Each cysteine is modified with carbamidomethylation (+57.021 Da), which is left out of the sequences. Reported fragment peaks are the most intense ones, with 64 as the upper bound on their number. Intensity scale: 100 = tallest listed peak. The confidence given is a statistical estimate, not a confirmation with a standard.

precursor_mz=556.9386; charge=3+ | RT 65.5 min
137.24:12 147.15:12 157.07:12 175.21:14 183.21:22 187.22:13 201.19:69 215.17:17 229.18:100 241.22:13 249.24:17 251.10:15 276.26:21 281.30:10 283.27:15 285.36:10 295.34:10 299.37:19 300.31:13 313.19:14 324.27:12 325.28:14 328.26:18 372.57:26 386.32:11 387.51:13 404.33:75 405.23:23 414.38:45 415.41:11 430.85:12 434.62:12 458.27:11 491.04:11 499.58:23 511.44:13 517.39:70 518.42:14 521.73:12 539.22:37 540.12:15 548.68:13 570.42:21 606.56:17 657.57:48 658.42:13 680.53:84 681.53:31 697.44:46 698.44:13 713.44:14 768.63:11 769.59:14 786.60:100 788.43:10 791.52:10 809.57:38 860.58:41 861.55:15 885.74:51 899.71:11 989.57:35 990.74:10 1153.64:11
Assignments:
175.21  y1
249.24  a2
276.26  y2
386.32  a3 or y3-H2O
404.33  y3
414.38  b3
415.41  b3 M+1
430.85  b7(2+)
511.44  b4
517.39  y4
518.42  y4 M+1
680.53  y5
681.53  y5 M+1
697.44  b6 or b11(2+)
791.52  y6-H2O
809.57  y6
860.58  b7
861.55  b7 M+1
989.57  b8
990.74  b8 M+1
First choice: YLHPDAYEYLQTR (high)
PTMs: none
Molecular formula: C77H109N19O23
Mass error: -0.2 ppm
Matched intensity: 39%
Source protein: GTP pyrophosphokinase (DR_1838, Q9RTC7)
Order not fixed by the main ion series: Y1-H3, D5-Y7

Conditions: The sample was obtained from Deinococcus radiodurans R1 = ATCC 13939 = DSM 20539. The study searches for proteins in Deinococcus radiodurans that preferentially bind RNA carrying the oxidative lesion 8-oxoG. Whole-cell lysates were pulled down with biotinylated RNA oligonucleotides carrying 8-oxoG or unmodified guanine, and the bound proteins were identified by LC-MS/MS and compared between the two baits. Conditions of this sample: strain: R1 (ATCC 13939); material: whole-cell lysate; genotype: wild type; treatment: 8-oxoG-modified RNA bait; medium: TGY; time: harvested at OD600 0.8; extract: RNA affinity pull-down eluate. Digestion protease: trypsin. Ion dissociation was performed by HCD. MS2 resolution: low (0.5 m/z tolerance).